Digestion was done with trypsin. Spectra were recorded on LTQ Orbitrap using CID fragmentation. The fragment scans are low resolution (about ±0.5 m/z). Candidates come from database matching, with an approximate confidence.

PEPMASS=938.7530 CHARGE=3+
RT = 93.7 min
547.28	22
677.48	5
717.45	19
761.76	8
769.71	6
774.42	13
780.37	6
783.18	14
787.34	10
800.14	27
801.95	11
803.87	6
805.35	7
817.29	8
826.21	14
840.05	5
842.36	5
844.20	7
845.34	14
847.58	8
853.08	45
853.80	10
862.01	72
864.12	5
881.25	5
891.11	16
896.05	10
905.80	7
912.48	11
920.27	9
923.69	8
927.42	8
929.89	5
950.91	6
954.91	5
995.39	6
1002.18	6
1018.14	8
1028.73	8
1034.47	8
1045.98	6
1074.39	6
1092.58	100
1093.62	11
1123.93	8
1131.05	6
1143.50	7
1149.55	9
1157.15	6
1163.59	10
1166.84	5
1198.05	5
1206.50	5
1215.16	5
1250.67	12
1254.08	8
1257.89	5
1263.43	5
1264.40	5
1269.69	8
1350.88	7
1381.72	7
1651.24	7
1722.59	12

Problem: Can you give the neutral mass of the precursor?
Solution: The m/z less the proton mass (1.00728), all multiplied by 3, is 2813.237 Da.

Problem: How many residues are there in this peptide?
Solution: Peptide length = 23 residues.

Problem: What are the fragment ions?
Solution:
995.39: y_8
1092.58: y_9
1163.59: y_10
1250.67: y_11
1381.72: y_12
842.36: y_14^2
891.11: y_15^2
1269.69: y_21^2
805.35: b_6
920.27: b_7
1034.47: b_8
717.45: b_11^2
783.18: b_12^2
826.21: b_13^2
1722.59: b_14
862.01: b_14^2
1149.55: b_19^2
1206.50: b_20^2
787.34: b_6-H2O
853.08: b_14-H2O^2
1093.62: y_9 isotope

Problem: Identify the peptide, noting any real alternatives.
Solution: LYDYIHDNPQC(pam)MSAPVDYTNDIR
Estimated probability: 0.99